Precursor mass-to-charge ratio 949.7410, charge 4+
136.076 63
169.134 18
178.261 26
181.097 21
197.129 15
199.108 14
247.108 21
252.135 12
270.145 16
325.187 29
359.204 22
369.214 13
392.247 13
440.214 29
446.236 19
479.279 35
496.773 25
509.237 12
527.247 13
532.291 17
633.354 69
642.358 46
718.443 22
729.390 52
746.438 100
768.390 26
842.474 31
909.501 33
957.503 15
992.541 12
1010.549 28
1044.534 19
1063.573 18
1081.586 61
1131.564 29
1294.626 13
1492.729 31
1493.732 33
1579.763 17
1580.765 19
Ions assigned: 359.204 [y3 +PSR]; 446.236 [y4 +S]; 642.358 [y6 +PV]; 729.390 [y7 +S]; 842.474 [y8 +I]; 957.503 [y9 +D]; 1044.534 [y10 +S]; 1131.564 [y11 +S]; 1294.626 [y12 +Y]; 1492.729 [y14 +PT]; 1579.763 [y15 +S]; 392.247 [b1 +(+304.21)-S]; 479.279 [b2 +S]; 633.354 [b4 +PG]; 746.438 [b5 +L]; 909.501 [b6 +Y]; 1010.549 [b7 +T]; 1081.586 [b8 +A]; 992.541 [b7-H2O]; 1063.573 [b8-H2O]; 718.443 [a5]; 169.134 [internal-PV-CO]; 181.097 [internal-PT-H2O]; 197.129 [internal-PV]; 199.108 [internal-PT]; 252.135 [internal-TAP-H2O]; 270.145 [internal-TAP]; 325.187 [internal-PVQ]; 369.214 [internal-TAPV]; 440.214 [internal-PVQD]; 527.247 [internal-PVQDS]; 136.076 [immonium Y]; 1493.732 [y14 iso1]; 1580.765 [y15 iso1]
Assignment: (+304.21)-SSPGLYTAPVQDSLQPTAVSPTYSSDISPVSPSR [almost certain]
Molecular formula: C160[13C]7H264N40[15N]2O58
Error: +4.6 ppm
Intensity explained: 89%
Source protein: Synaptopodin (Synpo, Q8CC35)
Location: 863-896

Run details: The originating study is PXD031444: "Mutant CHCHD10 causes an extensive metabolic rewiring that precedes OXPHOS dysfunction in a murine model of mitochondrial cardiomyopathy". Source species: Mus musculus. Conditions of this sample: material: heart. Proteins were subjected to digestion with trypsin. Instrument used: Orbitrap Fusion Lumos. Fragmentation used: HCD.